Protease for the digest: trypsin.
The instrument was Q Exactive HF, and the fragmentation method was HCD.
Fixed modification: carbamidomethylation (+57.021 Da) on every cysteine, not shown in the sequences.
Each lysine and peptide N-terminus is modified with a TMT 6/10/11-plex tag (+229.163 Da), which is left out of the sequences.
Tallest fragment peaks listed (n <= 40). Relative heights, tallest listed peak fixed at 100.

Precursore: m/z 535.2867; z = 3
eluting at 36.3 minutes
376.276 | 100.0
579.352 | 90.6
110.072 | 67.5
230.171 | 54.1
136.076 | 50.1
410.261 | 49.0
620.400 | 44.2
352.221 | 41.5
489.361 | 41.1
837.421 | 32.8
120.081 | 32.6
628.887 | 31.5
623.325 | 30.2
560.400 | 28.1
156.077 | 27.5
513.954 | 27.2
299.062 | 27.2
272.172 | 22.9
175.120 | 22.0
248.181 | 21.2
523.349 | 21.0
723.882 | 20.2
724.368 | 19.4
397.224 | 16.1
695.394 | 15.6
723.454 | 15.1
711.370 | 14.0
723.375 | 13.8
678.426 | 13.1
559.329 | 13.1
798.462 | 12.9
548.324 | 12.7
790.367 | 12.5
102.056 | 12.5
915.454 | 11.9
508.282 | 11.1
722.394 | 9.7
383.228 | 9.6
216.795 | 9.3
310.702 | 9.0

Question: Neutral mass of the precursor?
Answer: The calculation (m/z − 1.00728) × 3 returns 1602.838 Da.

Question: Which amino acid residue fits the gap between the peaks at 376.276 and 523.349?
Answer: Here the gap is 147.073, a match for phenylalanine (F) with its residue mass of 147.068.

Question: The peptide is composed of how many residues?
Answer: 9 residues in total.

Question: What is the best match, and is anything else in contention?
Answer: EYTVDM(ox)PFK, confident, 99%

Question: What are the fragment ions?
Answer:
* 376.276 = y1
* 230.171 = cleaved tag
* 136.076 = immonium Y
* 620.400 = y3
* 837.421 = b5
* 120.081 = immonium F
* 623.325 = b3
* 513.954 = prec-CH4SO^3+
* 523.349 = y2
* 102.056 = immonium E
* 722.394 = b4
* 310.702 = y3^2+

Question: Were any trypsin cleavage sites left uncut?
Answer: It has none.

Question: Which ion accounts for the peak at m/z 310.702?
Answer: The signal at m/z 310.702 corresponds to y3^2+, namely the last 3 residues (PFK), charge 2+.

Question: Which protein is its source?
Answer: Serpin family B member 9 (Serpinb9, A0A8I6A0T8), residues 200 to 208.